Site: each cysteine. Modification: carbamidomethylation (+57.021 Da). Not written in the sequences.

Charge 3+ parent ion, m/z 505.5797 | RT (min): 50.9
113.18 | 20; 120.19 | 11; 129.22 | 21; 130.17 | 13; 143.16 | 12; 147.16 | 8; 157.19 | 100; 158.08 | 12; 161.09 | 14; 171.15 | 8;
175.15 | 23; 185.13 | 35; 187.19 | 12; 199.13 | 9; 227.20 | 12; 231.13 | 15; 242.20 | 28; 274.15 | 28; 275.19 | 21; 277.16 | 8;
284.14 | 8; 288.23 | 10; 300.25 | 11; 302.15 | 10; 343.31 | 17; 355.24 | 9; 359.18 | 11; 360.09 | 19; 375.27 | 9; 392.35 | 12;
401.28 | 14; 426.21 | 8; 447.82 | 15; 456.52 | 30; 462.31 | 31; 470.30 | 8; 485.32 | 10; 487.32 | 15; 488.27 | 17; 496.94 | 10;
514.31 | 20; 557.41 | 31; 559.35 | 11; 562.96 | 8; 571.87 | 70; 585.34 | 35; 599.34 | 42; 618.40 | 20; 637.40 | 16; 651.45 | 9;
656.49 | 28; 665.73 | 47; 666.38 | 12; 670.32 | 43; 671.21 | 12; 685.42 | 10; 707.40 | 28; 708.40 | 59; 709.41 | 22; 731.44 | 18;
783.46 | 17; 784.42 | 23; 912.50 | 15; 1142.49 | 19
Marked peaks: 175.15 (y1 +R); 288.23 (y2 +I); 375.27 (y3 +S); 462.31 (y4 +S); 599.34 (y5 +H); 300.25 (y5++); 670.32 (y6 +A); 783.46 (y7 +L); 392.35 (y7++); 912.50 (y8 +E); 514.31 (y9++ +D); 1142.49 (y10 +N[Deamidated]); 571.87 (y10++); 637.40 (y11++ +M); 665.73 (y12++ +G); 185.13 (b2 +AL); 242.20 (b3 +G); 488.27 (b5 +MN[Deamidated]); 355.24 (b4-H2O); 470.30 (b5-H2O); 585.34 (b6-H2O); 157.19 (a2); 671.21 (y6 iso1)
Matches:
* ALGMN[Deamidated]DELAHSSIR | almost certain, 98%
PTMs: deamidation on N5 | Monoisotopic mass: 1513.7195 Da | Explained intensity: 48% | Backbone bonds with an ion: 12 of 13

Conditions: Sample details: organism: Salmonella enterica serovar Typhimurium; material: cells; medium: M9CA medium with glucose. Digestion: trypsin. The experiment used Orbitrap Fusion Lumos as its mass spectrometer. Expect fragment mass errors of up to 0.5 m/z.